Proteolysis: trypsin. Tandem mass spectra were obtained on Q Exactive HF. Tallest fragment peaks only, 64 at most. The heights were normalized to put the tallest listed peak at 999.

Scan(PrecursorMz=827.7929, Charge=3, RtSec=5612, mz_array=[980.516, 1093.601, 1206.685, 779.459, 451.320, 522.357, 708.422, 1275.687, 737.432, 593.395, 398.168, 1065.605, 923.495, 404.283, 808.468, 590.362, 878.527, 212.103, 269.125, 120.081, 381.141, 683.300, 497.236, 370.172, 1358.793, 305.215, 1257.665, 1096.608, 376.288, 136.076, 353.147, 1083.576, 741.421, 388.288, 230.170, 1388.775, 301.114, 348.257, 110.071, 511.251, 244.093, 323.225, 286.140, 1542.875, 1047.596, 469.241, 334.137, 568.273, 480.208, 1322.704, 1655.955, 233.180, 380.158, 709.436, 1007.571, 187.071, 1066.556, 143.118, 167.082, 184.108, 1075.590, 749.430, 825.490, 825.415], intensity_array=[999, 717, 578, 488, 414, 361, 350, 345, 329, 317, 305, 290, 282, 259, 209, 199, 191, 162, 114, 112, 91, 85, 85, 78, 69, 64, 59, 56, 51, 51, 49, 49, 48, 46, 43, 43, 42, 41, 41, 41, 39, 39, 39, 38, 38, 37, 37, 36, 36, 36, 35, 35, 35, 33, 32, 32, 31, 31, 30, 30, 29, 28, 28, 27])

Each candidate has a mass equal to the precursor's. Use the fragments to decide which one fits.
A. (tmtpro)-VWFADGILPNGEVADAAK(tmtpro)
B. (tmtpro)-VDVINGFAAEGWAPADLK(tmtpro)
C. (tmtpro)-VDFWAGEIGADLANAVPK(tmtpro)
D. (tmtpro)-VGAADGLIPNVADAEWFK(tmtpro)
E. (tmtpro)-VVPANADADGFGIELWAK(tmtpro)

A, (tmtpro)-VWFADGILPNGEVADAAK(tmtpro). A count of matched b and y ions gives 17 for A, 2 for B, 4 for C, 2 for D and 4 for E.

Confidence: 99%
Fragment matches:
- 120.081: Imm-F
- 184.108: int(PN-28)
- 187.071: int(AD)
- 212.103: int(PN)
- 244.093: int(ADG)
- 269.125: int(PNG)
- 286.140: int(DGI)
- 301.114: int(NGE)
- 305.215: tag ion
- 376.288: a1
- 398.168: int(PNGE)
- 404.283: b1
- 451.320: y1
- 497.236: int(PNGEV)
- 522.357: y2
- 568.273: int(PNGEVA)
- 590.362: b2
- 593.395: y3
- 708.422: y4
- 709.436: a3
- 737.432: b3
- 779.459: y5
- 808.468: b4
- 878.527: y6
- 923.495: b5
- 980.516: b6
- 1007.571: y7
- 1065.605: a7
- 1075.590: b7-18
- 1093.601: b7
- 1206.685: b8
- 1257.665: y10-18
- 1275.687: y10
- 1388.775: y11